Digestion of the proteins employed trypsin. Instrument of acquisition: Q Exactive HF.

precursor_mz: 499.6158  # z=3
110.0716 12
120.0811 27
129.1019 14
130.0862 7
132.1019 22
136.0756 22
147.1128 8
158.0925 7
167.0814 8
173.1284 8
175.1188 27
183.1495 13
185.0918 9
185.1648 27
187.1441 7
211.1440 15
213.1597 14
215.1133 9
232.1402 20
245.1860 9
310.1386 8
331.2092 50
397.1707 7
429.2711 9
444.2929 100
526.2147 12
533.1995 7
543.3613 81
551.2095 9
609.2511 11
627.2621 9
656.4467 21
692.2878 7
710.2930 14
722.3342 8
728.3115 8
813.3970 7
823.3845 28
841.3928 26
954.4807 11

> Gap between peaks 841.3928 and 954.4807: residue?
Observed difference: 113.0879. Matching residue: leucine or isoleucine (L/I). Residue mass: 113.0841.

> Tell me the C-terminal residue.
The residue is arginine (R).

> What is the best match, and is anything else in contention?
IPPDSETTLVLVGR (firm)

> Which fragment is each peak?
444.2929 [y4] | 543.3613 [y5] | 331.2092 [y3] | 823.3845 [b8-H2O] | 185.1648 [LV-CO internal] | 175.1188 [y1] | 841.3928 [b8] | 656.4467 [y6] | 232.1402 [y2] | 211.1440 [b2] | 213.1597 [LV internal] | 183.1495 [a2] | 526.2147 [PPDSE internal] | 954.4807 [b9] | 627.2621 [PPDSET internal] | 215.1133 [y2-NH3] | 310.1386 [PPD internal] | 722.3342 [b7-H2O] | 158.0925 [y1-NH3] | 397.1707 [PPDS internal] | 813.3970 [a8]

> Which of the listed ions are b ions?
b2, b8 and b9.

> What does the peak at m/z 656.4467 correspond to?
m/z 656.4467: y6, the last 6 residues (LVLVGR), charge 1+.